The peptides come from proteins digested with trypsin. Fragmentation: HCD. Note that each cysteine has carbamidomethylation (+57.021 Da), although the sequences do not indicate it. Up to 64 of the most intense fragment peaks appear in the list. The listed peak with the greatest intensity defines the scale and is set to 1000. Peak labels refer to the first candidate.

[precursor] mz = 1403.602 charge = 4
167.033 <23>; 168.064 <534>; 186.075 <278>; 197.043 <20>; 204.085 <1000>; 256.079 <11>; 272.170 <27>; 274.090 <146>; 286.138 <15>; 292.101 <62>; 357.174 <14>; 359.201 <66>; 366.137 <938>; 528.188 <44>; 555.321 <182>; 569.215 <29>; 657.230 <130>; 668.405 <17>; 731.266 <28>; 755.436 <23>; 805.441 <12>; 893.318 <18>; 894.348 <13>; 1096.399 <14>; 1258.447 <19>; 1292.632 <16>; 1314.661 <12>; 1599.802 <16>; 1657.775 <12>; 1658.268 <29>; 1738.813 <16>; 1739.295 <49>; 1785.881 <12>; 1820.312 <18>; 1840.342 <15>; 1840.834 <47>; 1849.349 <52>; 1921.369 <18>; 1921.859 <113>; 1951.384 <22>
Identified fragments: none
Suggested sequence: unidentified
Neutral mass: 5610.379 Da